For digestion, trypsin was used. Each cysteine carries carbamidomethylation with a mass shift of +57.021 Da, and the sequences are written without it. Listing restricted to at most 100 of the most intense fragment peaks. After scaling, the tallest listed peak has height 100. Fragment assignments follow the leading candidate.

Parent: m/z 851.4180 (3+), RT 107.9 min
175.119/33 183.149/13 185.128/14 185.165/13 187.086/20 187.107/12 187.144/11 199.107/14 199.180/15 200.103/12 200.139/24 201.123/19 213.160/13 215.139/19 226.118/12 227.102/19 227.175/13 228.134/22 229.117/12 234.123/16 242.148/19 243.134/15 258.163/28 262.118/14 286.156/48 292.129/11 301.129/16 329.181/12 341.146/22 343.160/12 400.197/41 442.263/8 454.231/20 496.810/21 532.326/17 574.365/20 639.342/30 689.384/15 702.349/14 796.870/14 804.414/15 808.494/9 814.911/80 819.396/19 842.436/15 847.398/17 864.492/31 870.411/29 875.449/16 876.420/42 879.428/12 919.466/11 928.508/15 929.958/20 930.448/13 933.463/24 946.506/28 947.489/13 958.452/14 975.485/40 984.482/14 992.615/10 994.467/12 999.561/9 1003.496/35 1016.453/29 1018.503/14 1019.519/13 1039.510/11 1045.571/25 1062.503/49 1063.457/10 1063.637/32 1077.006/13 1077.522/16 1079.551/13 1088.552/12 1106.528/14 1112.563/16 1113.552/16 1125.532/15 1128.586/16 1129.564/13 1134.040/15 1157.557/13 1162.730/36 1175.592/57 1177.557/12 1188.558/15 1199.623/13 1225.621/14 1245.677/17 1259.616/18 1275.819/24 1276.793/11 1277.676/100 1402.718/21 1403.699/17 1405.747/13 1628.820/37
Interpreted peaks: y1 +R 175.119 | y5 574.365 | y6 +D 689.384 | y7 +D 804.414 | y8 +E 933.463 | y9 +E 1062.503 | y10 +I 1175.592 | y12 +NI 1402.718 | y14 +PE 1628.820 | y14++ 814.911 | y15++ +E 879.428 | y16++ +T 929.958 | y17++ +F 1003.496 | y18++ +F 1077.006 | y19++ +N 1134.040 | b2 +VW 286.156 | b3 +N 400.197 | y10-H2O 1157.557 | y15-H2O++ 870.411 | y17-H2O++ 994.467 | y19-NH3++ 1125.532 | a2 258.163 | int. PEN 341.146 | int. PENI 454.231
Possible sequences:
1. VWNFFTEPENIIEEDDGKLTR | almost certain
Molecular formula: C115H170N28O38
Calculated mass: 2551.2231 Da
Mass error: +3.6 ppm
Bond coverage: 14 of 20
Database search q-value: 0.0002
Neutral mass: 2551.232 Da
Order not fixed by the main ion series: V1-W2, P8-E9, N10-I11, G17-T20